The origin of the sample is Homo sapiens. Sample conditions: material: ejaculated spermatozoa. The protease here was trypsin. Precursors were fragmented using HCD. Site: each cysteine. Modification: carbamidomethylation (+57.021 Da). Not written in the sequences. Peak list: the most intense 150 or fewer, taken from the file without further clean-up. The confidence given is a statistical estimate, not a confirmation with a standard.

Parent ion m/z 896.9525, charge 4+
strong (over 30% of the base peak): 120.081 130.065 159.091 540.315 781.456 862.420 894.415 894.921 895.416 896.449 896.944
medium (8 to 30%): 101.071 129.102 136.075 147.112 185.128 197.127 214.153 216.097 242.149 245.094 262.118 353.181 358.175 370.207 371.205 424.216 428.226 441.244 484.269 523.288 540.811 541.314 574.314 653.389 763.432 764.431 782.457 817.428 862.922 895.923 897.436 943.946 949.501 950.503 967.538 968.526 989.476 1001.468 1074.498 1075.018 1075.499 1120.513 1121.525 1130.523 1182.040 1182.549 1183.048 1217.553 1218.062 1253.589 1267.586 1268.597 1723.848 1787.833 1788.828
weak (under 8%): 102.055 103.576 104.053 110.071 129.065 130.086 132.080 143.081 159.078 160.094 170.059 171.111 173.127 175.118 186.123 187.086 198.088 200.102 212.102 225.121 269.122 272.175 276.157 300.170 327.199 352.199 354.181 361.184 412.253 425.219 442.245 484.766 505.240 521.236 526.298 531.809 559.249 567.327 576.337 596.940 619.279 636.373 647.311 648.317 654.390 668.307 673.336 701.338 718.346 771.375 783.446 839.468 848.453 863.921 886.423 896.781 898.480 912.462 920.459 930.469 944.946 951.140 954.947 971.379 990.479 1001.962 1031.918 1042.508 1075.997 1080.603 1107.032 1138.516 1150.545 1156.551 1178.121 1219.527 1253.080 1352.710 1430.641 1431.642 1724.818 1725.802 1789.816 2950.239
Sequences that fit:
#1 QLQAVLQWIAASQFNVPM(ox)LYFMGDKDGQLEK (very strong, 99%)
PTMs: oxidation on M18
Calculated mass: 3583.7843 Da
Protein match: A-kinase anchor protein 4 (AKAP4, Q5JQC9)
Precursor neutral mass: 3583.781 Da
Stretches of unproven order: Q1-L2, F14-N15, P17-L19, G23-D24, K25-D26, G27-L29
Explained peaks: y_1 at 147.112, y_2 at 276.157, y_5 at 574.314, y_7 at 817.428, y_9 at 989.476, y_10 at 1120.513, y_11 at 1267.586, y_12 at 1430.641, y_15 at 1787.833, y_15²⁺ at 894.415, y_16²⁺ at 943.946, y_18²⁺ at 1074.498, y_19²⁺ at 1138.516, y_20²⁺ at 1182.040, y_21²⁺ at 1217.553, y_22²⁺ at 1253.080, b_2 at 242.149, b_3 at 370.207, b_4 at 441.244, b_5 at 540.315, b_6 at 653.389, b_7 at 781.456, b_8 at 967.538, b_9 at 1080.603, y_1-H2O at 129.102, y_1-NH3 at 130.086, y_2-NH3²⁺ at 130.065, y_18-CH4SO²⁺ at 1042.508, b_2-NH3 at 225.121, b_3-H2O at 352.199, b_3-NH3 at 353.181, b_4-NH3 at 424.216, b_5-NH3 at 523.288, b_6-NH3 at 636.373, b_7-H2O at 763.432, b_8-H2O at 949.501, a_1 at 101.071, a_2 at 214.153, precursor⁴⁺ at 896.944, internal-AA at 143.081, internal-AV at 171.111, internal-IA at 185.128, internal-VP at 197.127, internal-QA at 200.102, internal-SQ at 216.097, internal-PM(ox) at 245.094, internal-FN at 262.118, internal-WI-CO at 272.175, internal-WI at 300.170, internal-PM(ox)L at 358.175, internal-FNV at 361.184, internal-WIA at 371.205, internal-LQAV at 412.253, internal-LQW at 428.226, internal-PM(ox)LY at 521.236, internal-PM(ox)LYF at 668.307, immonium E at 102.055, immonium M at 104.053, immonium F at 120.081, immonium Y at 136.075, immonium W at 159.091, immonium W M+1 at 160.094, b_3-NH3 M+1 at 354.181, b_4-NH3 M+1 at 425.219, b_4 M+1 at 442.245, b_6 M+1 at 654.390, b_7-H2O M+1 at 764.431, b_7 M+1 at 782.457, y_15²⁺ M+1 at 894.921, y_15²⁺ M+2 at 895.416, y_15²⁺ M+3 at 895.923, b_8-H2O M+1 at 950.503, y_9 M+1 at 990.479, y_10 M+1 at 1121.525, y_20²⁺ M+1 at 1182.549, y_20²⁺ M+2 at 1183.048, y_21²⁺ M+1 at 1218.062, y_11 M+1 at 1268.597, y_12 M+1 at 1431.642, y_15 M+1 at 1788.828, y_15 M+2 at 1789.816